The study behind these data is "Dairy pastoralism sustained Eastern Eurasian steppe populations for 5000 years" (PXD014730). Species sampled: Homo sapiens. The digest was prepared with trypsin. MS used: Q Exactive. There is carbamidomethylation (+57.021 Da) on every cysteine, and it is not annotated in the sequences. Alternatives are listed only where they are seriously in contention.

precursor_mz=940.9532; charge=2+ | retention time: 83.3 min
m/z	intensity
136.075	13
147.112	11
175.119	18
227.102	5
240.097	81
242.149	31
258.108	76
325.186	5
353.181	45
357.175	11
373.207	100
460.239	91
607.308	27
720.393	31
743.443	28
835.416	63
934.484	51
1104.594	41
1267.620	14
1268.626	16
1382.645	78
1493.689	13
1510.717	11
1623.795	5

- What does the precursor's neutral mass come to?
  1879.892 Da, from (m/z − 1.00728) × 2.

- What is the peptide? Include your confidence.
  1) EQLQDM[Dioxidation]GLVDLFSPEK - 90%

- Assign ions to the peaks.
  y1+ at 147.112 | y3+ at 373.207 | y4+ at 460.239 | y5+ at 607.308 | y6+ at 720.393 | y7+ at 835.416 | y8+ at 934.484 | y10+ at 1104.594 | y11+ at 1267.620 | y12+ at 1382.645 | y13+ at 1510.717 | y14+ at 1623.795 | b2+ at 258.108 | y13-NH3+ at 1493.689 | b2-H2O+ at 240.097 | b3-H2O+ at 353.181 | int PE at 227.102 | int QL at 242.149 | int LQD at 357.175 | y11+ 13C at 1268.626

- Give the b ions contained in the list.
  b2.